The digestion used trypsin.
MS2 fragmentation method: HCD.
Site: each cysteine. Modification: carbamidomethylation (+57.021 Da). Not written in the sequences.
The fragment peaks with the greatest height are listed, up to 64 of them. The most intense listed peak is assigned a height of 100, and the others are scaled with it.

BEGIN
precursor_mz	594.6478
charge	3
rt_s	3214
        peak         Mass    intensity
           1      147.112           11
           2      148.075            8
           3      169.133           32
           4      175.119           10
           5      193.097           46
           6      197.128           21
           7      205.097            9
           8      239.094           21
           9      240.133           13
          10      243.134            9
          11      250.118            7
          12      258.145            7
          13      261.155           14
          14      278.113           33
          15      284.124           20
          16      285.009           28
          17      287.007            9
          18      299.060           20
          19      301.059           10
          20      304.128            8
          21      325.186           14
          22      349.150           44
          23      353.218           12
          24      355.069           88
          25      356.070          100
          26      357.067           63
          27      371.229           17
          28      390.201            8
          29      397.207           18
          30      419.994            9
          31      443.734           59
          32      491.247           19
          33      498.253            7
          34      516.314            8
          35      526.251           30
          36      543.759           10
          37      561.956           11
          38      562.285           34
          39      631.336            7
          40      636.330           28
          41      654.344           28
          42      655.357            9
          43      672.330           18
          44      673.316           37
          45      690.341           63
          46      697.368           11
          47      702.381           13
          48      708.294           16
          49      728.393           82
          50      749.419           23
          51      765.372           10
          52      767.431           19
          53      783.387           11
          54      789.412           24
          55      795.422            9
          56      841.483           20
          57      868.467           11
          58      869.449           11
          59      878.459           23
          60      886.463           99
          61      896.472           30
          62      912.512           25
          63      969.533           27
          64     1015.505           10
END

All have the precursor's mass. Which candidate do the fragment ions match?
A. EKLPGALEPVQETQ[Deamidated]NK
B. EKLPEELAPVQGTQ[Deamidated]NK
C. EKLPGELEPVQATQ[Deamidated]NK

Answer: C
Matched fragment ions of the b and y series: 6 for A, 6 for B and 15 for C.

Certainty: strong
Other contenders: EKLPGELEPVQATQN[Deamidated]K (very weak)
Peak annotations for the first candidate:
- y1, 147.112
- y2, 261.155
- y3, 390.201
- y4, 491.247
- y5, 562.285
- y6, 690.341
- y7, 789.412
- y8, 886.463
- y8²⁺, 443.734
- y9, 1015.505
- b2, 258.145
- b3, 371.229
- b6, 654.344
- b7, 767.431
- b8, 896.472
- y6-H2O, 672.330
- y6-NH3, 673.316
- b2-H2O, 240.133
- b3-H2O, 353.218
- b6-H2O, 636.330
- b7-H2O, 749.419
- b8-H2O, 878.459
- internal PGE, 284.124
- internal PVQ, 325.186
- internal LPGE, 397.207
- internal PGELE, 526.251